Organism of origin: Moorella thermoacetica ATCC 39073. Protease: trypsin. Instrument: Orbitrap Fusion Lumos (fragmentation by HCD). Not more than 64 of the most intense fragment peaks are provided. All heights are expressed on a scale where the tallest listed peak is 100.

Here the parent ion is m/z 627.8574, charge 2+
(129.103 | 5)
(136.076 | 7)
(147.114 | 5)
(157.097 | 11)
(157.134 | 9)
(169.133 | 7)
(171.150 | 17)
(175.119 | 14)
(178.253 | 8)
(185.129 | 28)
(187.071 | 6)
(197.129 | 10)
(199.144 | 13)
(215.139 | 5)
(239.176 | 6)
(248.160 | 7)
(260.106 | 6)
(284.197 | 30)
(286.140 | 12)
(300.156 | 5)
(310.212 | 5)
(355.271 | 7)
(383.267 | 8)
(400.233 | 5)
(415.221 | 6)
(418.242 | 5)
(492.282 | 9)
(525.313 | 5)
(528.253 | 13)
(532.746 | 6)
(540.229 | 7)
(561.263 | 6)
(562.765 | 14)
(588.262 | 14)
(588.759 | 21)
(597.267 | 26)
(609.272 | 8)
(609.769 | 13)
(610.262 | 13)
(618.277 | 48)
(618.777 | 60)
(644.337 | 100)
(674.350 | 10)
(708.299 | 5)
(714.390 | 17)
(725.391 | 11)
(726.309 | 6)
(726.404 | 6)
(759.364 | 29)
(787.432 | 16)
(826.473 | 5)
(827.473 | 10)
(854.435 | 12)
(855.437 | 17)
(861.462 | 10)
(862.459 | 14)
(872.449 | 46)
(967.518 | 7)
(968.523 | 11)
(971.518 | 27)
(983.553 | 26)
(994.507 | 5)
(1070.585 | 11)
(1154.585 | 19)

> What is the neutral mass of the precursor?
1253.700 Da, calculated as (m/z − 1.00728) × 2.

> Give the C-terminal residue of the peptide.
Arginine, written R.

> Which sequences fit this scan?
LAVVLDPEATAR (confidence 0.99)

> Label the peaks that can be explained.
m/z 157.134: a2
m/z 175.119: y1
m/z 185.129: b2
m/z 284.197: b3
m/z 355.271: a4
m/z 383.267: b4
m/z 400.233: y4-H2O
m/z 418.242: y4
m/z 644.337: y6
m/z 759.364: y7
m/z 854.435: y8-H2O
m/z 872.449: y8
m/z 971.518: y9
m/z 1070.585: y10
Probably co-isolated: ATVPVILEGEAR/2 at m/z 627.86, with y5 561.263, y6 674.350, y7 787.432, y9 983.553